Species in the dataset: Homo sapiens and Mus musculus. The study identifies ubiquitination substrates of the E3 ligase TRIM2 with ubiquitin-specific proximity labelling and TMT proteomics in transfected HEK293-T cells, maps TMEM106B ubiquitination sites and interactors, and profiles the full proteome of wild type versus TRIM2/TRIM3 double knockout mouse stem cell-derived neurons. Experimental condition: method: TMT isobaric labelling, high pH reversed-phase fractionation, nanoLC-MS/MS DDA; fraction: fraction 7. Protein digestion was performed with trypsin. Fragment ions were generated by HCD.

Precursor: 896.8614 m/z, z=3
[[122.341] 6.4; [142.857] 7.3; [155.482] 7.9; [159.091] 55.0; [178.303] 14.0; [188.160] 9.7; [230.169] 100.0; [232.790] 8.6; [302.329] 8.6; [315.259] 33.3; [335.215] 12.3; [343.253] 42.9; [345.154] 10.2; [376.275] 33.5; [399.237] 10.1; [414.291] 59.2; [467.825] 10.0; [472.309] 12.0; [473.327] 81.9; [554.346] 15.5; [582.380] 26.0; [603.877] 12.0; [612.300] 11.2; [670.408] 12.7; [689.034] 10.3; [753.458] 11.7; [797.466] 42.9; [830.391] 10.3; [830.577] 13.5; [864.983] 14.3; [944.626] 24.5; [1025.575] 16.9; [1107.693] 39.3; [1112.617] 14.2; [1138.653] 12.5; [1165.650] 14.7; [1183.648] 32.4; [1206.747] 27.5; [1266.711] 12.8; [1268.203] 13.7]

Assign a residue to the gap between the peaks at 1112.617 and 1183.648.
A gap of 71.031 fits alanine (A), residue mass 71.037.

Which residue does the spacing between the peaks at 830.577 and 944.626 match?
The residue matching the gap of 114.049 is asparagine (N), residue mass 114.043.

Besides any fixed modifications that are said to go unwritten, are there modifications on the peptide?
Yep: a TMT 6/10/11-plex tag on the N-terminus, a TMT 6/10/11-plex tag on K16 and a TMT 6/10/11-plex tag on K18.

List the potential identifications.
(+229.16)-IAPASQIDSAWIVYNK(+229.16)PK(+229.16)
Estimated probability: 99%

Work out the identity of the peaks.
230.169,tag ion
473.327,y2
414.291,b2
159.091,imm. W
343.253,b1
797.466,b6
1107.693,y5
376.275,y1
315.259,a1
1183.648,b10
1206.747,y6
582.380,b4
944.626,y4
1025.575,b8
554.346,y5²⁺
1165.650,b10-H2O
1112.617,b9
830.577,y3
472.309,internal NK(+229.16)
603.877,y6²⁺
753.458,y8²⁺
612.300,internal PASQID
345.154,internal SAW
399.237,internal WIV

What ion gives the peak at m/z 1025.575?
The annotation at m/z 1025.575 is b8, which stands for the first 8 residues (IAPASQID), charge 1+.